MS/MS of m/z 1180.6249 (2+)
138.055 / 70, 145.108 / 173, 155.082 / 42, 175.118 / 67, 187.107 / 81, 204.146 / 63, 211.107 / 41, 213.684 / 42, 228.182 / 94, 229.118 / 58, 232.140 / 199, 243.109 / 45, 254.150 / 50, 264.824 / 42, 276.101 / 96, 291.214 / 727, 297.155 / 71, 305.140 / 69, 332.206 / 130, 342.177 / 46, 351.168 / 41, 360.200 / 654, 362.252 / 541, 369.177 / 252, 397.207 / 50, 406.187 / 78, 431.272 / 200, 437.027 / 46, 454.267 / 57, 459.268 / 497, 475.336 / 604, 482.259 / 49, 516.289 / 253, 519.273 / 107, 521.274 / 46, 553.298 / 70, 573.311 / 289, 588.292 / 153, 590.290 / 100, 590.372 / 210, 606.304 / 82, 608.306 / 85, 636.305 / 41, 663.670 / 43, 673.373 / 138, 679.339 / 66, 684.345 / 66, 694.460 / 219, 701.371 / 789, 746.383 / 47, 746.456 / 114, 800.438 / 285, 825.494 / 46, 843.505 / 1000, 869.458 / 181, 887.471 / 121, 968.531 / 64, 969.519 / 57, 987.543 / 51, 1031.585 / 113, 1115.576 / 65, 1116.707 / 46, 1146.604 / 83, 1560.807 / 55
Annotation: 843.505 (y7), 701.371 (b6), 291.214 (y1), 360.200 (b2), 475.336 (y3), 362.252 (y2), 459.268 (b3), 573.311 (b5), 800.438 (b7), 516.289 (b4), 369.177 (internal PGVD), 431.272 (a3), 232.140 (b1), 869.458 (b8-18), 145.108 (cleaved tag), 673.373 (a6), 332.206 (a2), 887.471 (b8), 746.456 (y6), 1031.585 (y9), 1146.604 (y10), 187.107 (internal VS), 553.298 (internal PGVDLA), 684.345 (b6-17), 1115.576 (b10), 968.531 (b9-18), 204.146 (a1), 229.118 (internal VE), 969.519 (b9-17), 254.150 (internal PGV), 482.259 (internal PGVDL), 342.177 (internal QVGG), 825.494 (y7-18), 243.109 (internal GGQ), 155.082 (internal PG), 211.107 (internal VE-18)
Putative peptide: (itraq4)-SQVGGQVSVEVDSTPGVDLAK(itraq4) [very strong]
Modified residues: an iTRAQ 4-plex tag on the N-terminus and an iTRAQ 4-plex tag on K21 | Error: -5.2 ppm | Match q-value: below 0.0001 | Protein match: Keratin, type I cytoskeletal 19 (Krt19, P19001) | Residues: 230-250 | Neutral mass: 2359.235 Da | Residues the ladder does not order: V9-E10, S13-T14, G16-D18

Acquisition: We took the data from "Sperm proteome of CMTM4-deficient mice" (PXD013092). The biological source of the sample is Mus musculus. The sample: material: sperm; itraq mix: Cmtm4 knockout and wild type. Peptides were generated by digestion with trypsin. MS/MS acquired on Q Exactive.